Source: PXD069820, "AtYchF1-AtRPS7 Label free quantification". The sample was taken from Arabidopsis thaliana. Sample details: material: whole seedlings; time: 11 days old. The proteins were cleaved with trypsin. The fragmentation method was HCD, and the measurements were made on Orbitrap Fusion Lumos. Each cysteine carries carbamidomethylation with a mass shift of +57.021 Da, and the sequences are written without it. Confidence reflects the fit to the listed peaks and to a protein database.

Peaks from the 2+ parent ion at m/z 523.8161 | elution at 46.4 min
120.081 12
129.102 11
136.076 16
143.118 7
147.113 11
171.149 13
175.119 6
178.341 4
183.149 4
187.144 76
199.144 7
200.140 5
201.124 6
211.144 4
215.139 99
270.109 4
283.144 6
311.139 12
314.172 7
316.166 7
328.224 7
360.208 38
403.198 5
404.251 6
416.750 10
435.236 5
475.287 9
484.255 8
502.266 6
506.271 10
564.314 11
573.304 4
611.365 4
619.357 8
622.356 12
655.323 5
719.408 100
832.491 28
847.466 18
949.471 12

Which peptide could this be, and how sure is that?
TLLPFASVAK
How sure: confident

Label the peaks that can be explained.
147.113 (y1), 404.251 (y4), 475.287 (y5), 622.356 (y6), 719.408 (y7), 360.208 (y7(2+)), 832.491 (y8), 416.750 (y8(2+)), 215.139 (b2), 328.224 (b3), 129.102 (y1-H2O), 200.140 (y2-H2O), 201.124 (y2-NH3), 187.144 (a2), 183.149 (int. LP-CO), 211.144 (int. LP), 316.166 (int. PFA), 403.198 (int. PFAS), 502.266 (int. PFASV), 573.304 (int. PFASVA), 120.081 (imm. F)

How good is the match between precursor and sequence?
theoretical_mz=523.8159; error=+0.4 ppm.

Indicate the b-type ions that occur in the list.
b2 and b3.

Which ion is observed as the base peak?
For m/z 719.408, the assignment is y7: the last 7 residues (PFASVAK), charge 1+.